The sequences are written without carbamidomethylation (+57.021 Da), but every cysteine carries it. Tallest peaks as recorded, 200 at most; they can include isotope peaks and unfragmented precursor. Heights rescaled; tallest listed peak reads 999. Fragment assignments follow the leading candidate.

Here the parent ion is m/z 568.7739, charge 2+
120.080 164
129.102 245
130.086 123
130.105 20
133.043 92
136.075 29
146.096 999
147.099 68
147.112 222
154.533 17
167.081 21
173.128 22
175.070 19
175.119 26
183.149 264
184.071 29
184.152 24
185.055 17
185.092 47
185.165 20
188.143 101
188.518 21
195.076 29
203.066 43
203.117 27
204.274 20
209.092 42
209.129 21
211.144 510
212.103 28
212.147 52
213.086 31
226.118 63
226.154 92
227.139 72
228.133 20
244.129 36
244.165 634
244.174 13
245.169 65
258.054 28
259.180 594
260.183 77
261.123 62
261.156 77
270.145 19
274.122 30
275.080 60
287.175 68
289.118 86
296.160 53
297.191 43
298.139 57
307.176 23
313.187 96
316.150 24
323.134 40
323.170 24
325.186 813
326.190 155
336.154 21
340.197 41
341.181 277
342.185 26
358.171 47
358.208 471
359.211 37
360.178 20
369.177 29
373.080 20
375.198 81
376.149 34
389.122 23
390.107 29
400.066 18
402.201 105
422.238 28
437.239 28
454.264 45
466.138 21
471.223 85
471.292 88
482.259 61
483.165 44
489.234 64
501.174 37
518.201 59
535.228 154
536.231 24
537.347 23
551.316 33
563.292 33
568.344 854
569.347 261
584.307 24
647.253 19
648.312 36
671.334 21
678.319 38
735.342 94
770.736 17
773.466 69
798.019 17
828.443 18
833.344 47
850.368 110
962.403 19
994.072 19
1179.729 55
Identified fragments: 120.080 immonium F, 129.102 y1-H2O, 130.086 y1-NH3, 130.105 y1-H2O iso1, 133.043 immonium C(cam), 147.112 y1, 244.129 y2-NH3, 259.180 a2, 260.183 a2 iso1, 261.156 y2, 287.175 b2, 316.150 y5-NH3^2, 358.171 y3-NH3, 375.198 y3, 389.122 internal-CNN, 402.201 b3, 471.223 b4-H2O, 489.234 b4, 518.201 y4-NH3, 535.228 y4, 536.231 y4 iso1, 584.307 b5-H2O, 648.312 y5, 735.342 y6, 833.344 y7-NH3, 850.368 y7
Peptide call: [Delta:H(2)C(2)]-LFDSICNNK
Estimated confidence: good, 90%
PTMs: an acetaldehyde adduct on the N-terminus | Calculated mass: 1135.5332 Da | Explained intensity: 25% | Cleavages seen: 7 of 8 | Order not fixed by the main ion series: L1-F2

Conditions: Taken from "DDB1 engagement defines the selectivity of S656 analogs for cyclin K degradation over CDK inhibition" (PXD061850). Sampled organism(s): Homo sapiens. Sample details: strain: OCI-AML5; material: cells. Digest: trypsin. Setup: Q Exactive HF, HCD.